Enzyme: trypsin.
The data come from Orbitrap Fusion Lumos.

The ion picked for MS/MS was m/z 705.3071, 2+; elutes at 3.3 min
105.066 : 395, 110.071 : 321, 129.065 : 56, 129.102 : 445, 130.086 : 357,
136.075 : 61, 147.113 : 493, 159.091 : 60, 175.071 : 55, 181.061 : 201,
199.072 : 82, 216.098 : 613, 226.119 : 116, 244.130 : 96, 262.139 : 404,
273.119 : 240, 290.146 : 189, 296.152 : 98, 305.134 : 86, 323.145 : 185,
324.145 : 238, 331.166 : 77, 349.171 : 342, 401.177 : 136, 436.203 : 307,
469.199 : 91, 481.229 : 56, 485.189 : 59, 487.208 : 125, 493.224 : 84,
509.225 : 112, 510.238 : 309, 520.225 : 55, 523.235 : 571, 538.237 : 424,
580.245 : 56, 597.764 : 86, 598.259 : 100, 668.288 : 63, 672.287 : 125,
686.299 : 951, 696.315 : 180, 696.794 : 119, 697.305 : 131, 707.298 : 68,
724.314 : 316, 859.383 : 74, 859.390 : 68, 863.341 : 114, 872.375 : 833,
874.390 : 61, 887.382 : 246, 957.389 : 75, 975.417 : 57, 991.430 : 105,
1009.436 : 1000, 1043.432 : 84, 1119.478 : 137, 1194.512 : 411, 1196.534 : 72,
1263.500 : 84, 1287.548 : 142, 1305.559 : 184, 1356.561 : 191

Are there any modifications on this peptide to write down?
The answer is no.

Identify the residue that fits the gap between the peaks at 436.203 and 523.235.
Subtraction gives 87.032, which matches the residue mass of serine (S) (87.032).

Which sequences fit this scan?
  SQGQHWYSSSDK, confident

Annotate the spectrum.
y1 = 147.11, y2 = 262.14, y3 = 349.17, y4 = 436.20, y5 = 523.24, y6 = 686.30, y7 = 872.38, y8 = 1009.44, y10 = 1194.51, y10(2+) = 597.76, b2 = 216.10, b3 = 273.12, b4 = 401.18, b5 = 538.24, b6 = 724.31, b7 = 887.38, b11 = 1263.50, y1-H2O = 129.10, y1-NH3 = 130.09, y2-H2O = 244.13, y6-H2O = 668.29, y8-H2O = 991.43, y9-H2O = 1119.48, y11-NH3 = 1305.56, b2-NH3 = 199.07, b5-H2O = 520.23, b8-NH3 = 957.39, b9-H2O = 1043.43, a5 = 510.24, a6 = 696.32, a7 = 859.38, precursor-NH3(2+) = 696.79, int. SS = 175.07, int. HW-CO = 296.15, int. GQH = 323.15, int. HW = 324.15, int. HWY = 487.21, int. GQHW = 509.23, imm. H = 110.07, imm. Y = 136.08, imm. W = 159.09

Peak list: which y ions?
y1, y2, y3, y4, y5, y6, y7, y8 and y10.